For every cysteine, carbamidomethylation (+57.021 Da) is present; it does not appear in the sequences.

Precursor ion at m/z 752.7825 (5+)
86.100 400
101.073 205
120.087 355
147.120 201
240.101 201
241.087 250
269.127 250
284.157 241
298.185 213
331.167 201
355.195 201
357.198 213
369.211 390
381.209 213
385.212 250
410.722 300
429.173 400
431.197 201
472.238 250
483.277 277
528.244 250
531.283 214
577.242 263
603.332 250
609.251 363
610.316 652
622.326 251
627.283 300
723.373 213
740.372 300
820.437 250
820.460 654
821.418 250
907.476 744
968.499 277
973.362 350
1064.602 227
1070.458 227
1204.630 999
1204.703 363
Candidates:
  EQPGNTISAGQEDFPSVLLETAASLPSLSPLSAASFK (confidence 60%)
  something unlisted (confidence 40%)
Precursor neutral mass: 3758.876 Da
Peak assignments:
y3 381.209
y6 610.316
y8 820.460
y9 907.476
b6 627.283
b7 740.372
b2-H2O 240.101
b6-H2O 609.251
internal ASLP 369.211

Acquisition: The sample was prepared from Homo sapiens. Conditions of this sample: material: induced pluripotent stem cells; strain: 32R1-P32. The digesting enzyme was trypsin. The mass spectrometer was TripleTOF 5600.